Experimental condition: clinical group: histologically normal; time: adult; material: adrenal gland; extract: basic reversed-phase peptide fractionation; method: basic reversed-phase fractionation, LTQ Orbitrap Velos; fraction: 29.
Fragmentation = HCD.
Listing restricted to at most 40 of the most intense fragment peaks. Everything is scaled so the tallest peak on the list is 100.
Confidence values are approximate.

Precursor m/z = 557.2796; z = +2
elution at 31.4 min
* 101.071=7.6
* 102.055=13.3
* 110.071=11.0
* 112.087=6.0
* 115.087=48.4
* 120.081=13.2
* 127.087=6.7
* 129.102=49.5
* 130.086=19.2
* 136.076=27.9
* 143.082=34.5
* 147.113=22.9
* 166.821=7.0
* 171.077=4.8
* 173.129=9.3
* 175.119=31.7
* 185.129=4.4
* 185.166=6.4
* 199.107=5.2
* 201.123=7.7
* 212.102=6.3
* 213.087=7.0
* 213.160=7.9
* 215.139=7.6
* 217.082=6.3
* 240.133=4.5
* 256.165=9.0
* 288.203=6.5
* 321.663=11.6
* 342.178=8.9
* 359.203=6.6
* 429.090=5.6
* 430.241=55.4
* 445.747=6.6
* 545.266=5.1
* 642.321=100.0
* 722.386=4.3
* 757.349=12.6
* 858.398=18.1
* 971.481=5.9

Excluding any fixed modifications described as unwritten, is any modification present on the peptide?
Yes. Present: carbamylation on the N-terminus.

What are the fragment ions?
y1 +R = 175.119 | y3 +PS = 359.203 | y4 +A = 430.241 | y5 +D = 545.266 | y6 +P = 642.321 | y6++ = 321.663 | y7 +D = 757.349 | y8 +T = 858.398 | y9 +L = 971.481 | b1 +(+43.01)-V = 143.082 | b2 +L = 256.165 | y3-NH3 = 342.178 | a1 = 115.087 | DP internal = 213.087 | LT internal = 215.139 | TD internal = 217.082 | immonium R-NH3 = 112.087

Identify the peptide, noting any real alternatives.
(+43.01)-VLTDPDAPSR - 99%